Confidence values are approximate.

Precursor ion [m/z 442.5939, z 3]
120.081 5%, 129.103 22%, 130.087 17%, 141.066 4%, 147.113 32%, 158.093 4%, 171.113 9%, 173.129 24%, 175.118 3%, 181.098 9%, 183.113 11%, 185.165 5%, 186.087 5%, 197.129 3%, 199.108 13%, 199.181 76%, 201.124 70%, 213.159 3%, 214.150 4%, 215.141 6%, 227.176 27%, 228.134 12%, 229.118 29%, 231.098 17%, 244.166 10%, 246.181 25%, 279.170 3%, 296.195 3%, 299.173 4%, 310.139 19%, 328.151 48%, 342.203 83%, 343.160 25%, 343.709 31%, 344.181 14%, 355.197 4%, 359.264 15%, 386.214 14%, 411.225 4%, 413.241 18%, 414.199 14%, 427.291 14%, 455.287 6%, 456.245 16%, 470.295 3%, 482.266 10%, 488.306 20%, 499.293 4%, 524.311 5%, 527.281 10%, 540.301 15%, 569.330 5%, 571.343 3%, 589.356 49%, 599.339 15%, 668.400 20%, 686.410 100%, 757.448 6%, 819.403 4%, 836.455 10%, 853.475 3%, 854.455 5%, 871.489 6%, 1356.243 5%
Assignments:
- 147.113: y1
- 246.181: y2
- 359.264: y3
- 488.306: y4
- 589.356: y5
- 686.410: y6
- 343.709: y6++
- 757.448: y7
- 871.489: y8
- 227.176: b2
- 342.203: b3
- 455.287: b4
- 569.330: b5
- 129.103: y1-H2O
- 130.087: y1-NH3
- 470.295: y4-H2O
- 571.343: y5-H2O
- 668.400: y6-H2O
- 853.475: y8-H2O
- 199.181: a2
- 427.291: a4
- 158.093: internal-NA-CO
- 171.113: internal-PT-CO
- 181.098: internal-PT-H2O
- 185.165: internal-IV-CO
- 186.087: internal-NA
- 199.108: internal-PT
- 201.124: internal-ID-CO
- 213.159: internal-IV
- 228.134: internal-LN
- 229.118: internal-ID
- 231.098: internal-TE
- 299.173: internal-LNA
- 310.139: internal-PTE-H2O
- 328.151: internal-PTE
- 343.160: internal-DLN
- 344.181: internal-TEI
- 414.199: internal-DLNA
- 456.245: internal-IDLN
- 540.301: internal-PTEIV
Top candidate: LIDLNAPTEIVK
Probability correct: 99%
PTMs: none
Monoisotopic mass: 1324.7602 Da
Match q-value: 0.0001
Protein match: Small ribosomal subunit protein uS10 domain-containing protein (BJF96_g6860, A0A2J8FD94)
Position in protein: 87-98
Neutral mass: 1324.760 Da
Order not shown by the fragments: none

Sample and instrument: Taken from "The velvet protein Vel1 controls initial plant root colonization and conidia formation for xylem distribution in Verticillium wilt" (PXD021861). Source species: Verticillium dahliae JR2. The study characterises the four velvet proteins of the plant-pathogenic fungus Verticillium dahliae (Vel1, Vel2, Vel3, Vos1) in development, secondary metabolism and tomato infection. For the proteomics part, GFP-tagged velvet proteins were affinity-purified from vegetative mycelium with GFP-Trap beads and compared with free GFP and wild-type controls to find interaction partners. Mycelium grown 72 h in potato dextrose medium; lysate GFP-Trap pull-down, glycine elution, chloroform-methanol precipitation, RapiGest, trypsin digestion, StageTip cleanup; nanoLC on PepMap C18 50 cm column, Q Exactive HF, HCD, label-free quantification. The peptides come from proteins digested with trypsin. Spectrometer: Q Exactive HF. Where isotope peaks gave a fragment's charge, it was converted to its singly charged m/z.